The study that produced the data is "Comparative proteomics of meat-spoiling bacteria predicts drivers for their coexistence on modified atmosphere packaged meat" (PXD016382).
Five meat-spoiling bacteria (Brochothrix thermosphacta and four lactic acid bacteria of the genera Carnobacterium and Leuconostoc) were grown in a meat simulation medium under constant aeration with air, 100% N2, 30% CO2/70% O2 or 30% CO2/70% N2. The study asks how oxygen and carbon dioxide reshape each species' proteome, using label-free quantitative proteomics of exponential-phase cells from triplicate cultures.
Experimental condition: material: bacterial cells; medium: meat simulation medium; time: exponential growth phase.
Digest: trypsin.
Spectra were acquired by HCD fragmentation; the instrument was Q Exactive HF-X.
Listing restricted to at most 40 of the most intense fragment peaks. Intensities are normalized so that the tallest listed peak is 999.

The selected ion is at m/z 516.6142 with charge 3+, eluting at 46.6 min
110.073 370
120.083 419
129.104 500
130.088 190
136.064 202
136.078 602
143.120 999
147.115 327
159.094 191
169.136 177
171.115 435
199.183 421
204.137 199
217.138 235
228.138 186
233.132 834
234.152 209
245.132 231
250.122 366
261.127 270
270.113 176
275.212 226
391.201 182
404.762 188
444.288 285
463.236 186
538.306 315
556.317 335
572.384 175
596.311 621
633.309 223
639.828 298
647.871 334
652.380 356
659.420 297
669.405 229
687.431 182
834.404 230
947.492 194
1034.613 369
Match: GLVSPFIC[Carbamidomethyl]FHDKK (0.99)
Mods: carbamidomethylation on C8
Formula: C72H110N18O18S
Precursor mass error: +15.6 ppm
Explained intensity: 38%
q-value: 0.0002
Precursor neutral mass: 1546.821 Da
Order not fixed by the main ion series: G1-L2, P5-F6, C8-D11
Fragment assignments: 110.073: immonium H | 120.083: immonium F | 129.104: y1-H2O+ | 130.088: y1-NH3+ | 143.120: a2+ | 147.115: y1+ | 171.115: b2+ | 275.212: y2+ | 596.311: y9++ | 639.828: y10++ | 834.404: y6+ | 947.492: y7+
Another precursor seems to contribute: QILSNIVPYPEHVKPISK/4 at m/z 516.31, with 444.288: y4+ | 556.317: b5+ | 572.384: y5+ | 669.405: b6+ | 1034.613: y9+